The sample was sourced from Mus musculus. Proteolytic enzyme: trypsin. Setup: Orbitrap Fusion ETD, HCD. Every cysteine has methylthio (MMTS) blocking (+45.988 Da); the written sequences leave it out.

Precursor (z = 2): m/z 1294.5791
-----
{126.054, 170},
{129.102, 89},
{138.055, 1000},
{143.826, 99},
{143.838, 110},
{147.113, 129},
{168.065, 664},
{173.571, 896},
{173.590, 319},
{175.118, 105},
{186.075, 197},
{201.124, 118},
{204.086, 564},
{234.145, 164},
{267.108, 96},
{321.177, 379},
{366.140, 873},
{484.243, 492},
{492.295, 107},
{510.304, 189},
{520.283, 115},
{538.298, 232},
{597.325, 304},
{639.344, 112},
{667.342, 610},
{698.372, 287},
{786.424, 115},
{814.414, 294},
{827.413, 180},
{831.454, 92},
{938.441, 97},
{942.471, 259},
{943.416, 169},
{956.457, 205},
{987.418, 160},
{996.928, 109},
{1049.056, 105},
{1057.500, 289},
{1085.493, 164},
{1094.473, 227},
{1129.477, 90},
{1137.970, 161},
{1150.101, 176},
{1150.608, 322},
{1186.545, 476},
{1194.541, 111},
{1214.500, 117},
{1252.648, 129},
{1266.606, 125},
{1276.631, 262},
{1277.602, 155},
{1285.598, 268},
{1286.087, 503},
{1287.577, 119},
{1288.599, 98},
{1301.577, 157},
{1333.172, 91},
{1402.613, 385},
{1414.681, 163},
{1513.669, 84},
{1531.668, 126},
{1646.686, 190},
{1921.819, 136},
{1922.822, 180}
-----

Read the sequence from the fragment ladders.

The precursor ion (m/z 1294.5791, charge 2+) has a neutral mass of 2587.144 Da.

y ladder (C-terminus first), start = water + proton (19.018):
y1 147.113: +128.095 = K
y2 234.145: +87.032 = S
y3 321.177: +87.032 = S
y4 484.243: +163.066 = Y
y5 597.325: +113.082 = L/I
y6 698.372: +101.047 = T
y7 827.413: +129.041 = E
y8 956.457: +129.044 = E
y9 1085.493: +129.036 = E
y11 1301.577: +216.084 = a gap that could be D + T, or E + S
y13 1531.668: +230.091 = a gap that could be E + T, or M + V
y14 1646.686: +115.018 = D
y16 1921.819: +275.133 = a gap that could be F + Q, or K + M(+15.99)
Remainder from the last y ion to MH+: 666.33 = residues not identified by this step

b ladder (N-terminus first), start = proton (1.007):
b2 201.124: +200.117 = a gap that could be L/I + S, or T + V
b(n) 538.298: +337.174 = residues not identified by this step
b(n) 667.342: +129.044 = E
b(n) 814.414: +147.072 = F
b(n) 942.471: +128.057 = Q
b(n) 1057.500: +115.029 = D
b(n) 1186.545: +129.045 = E
b(n) 1287.577: +101.032 = T
b(n) 1402.613: +115.036 = D

Joining the ladders at b 1402.613 and y 1085.493: 101.05 = T

Sequence with mass gaps: {200.117}{337.174}EFQDETDTEEETLYSSK. L is written for L/I.

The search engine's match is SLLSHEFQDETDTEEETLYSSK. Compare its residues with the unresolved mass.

200.117: SL, 200.116 by calculation
337.174: LSH, 337.175 by calculation
Total: 2587.145 Da calculated, 2587.144 Da from the precursor.

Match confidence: 99%
Assigned peaks: y1-H2O = 129.102 | y1 = 147.113 | b2 = 201.124 | y2 = 234.145 | int. HE = 267.108 | y3 = 321.177 | y4 = 484.243 | a5 = 510.304 | b5-H2O = 520.283 | b5 = 538.298 | y5 = 597.325 | a6 = 639.344 | b6 = 667.342 | y6 = 698.372 | b7 = 814.414 | y7 = 827.413 | y8-H2O = 938.441 | b8 = 942.471 | y8 = 956.457 | b17-H2O++ = 987.418 | b9 = 1057.500 | y9 = 1085.493 | y18++ = 1094.473 | y19-NH3++ = 1129.477 | y19++ = 1137.970 | b10 = 1186.545 | b11 = 1287.577 | y11 = 1301.577 | b12 = 1402.613 | y13-H2O = 1513.669 | y13 = 1531.668 | y14 = 1646.686 | y16 = 1921.819 | y16 M+1 = 1922.822